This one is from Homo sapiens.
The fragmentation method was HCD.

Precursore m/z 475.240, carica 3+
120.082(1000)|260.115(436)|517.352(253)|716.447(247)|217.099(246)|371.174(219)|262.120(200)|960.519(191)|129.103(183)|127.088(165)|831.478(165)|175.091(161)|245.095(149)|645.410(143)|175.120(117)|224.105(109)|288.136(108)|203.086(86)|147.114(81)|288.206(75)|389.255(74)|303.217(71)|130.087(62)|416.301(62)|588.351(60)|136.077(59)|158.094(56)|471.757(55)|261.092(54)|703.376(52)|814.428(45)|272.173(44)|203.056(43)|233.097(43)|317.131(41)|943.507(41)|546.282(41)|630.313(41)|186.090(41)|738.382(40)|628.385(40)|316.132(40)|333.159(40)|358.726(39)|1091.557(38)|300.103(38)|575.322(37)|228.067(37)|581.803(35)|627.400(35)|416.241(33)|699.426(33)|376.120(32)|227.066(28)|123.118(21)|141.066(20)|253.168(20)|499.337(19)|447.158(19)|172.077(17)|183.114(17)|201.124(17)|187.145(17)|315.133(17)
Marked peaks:
  147.114 y1 +K
  303.217 y2 +R
  416.301 y3 +L
  517.352 y4 +T
  645.410 y5 +Q
  716.447 y6 +A
  358.726 y6^2
  831.478 y7 +D
  416.241 y7^2
  960.519 y8 +E
  1091.557 y9 +M
  546.282 y9^2
  581.803 y10^2 +A
  262.120 b2 +FN
  333.159 b3 +A
  129.103 y1-H2O
  130.087 y1-NH3
  499.337 y4-H2O
  627.400 y5-H2O
  628.385 y5-NH3
  699.426 y6-NH3
  471.757 y8-H2O^2
  630.313 y11-NH3^2
  245.095 b2-NH3
  316.132 b3-NH3
  158.094 internal NA-CO
  175.091 internal AM-CO
  186.090 internal NA
  203.086 internal AM
  233.097 internal ME-CO
  261.092 internal ME
  315.133 internal DAQ
  317.131 internal NAM
  376.120 internal MED
  447.158 internal AMED
  120.082 Imm-F
Putative peptide: FNAMEDAQTLRK
Reliability: 99%
Close rivals: nothing close
Mods: none
Backbone bonds with an ion: 10 of 11
Protein: Annexin A4 (ANXA4, P09525)
Measured neutral mass: 1422.698 Da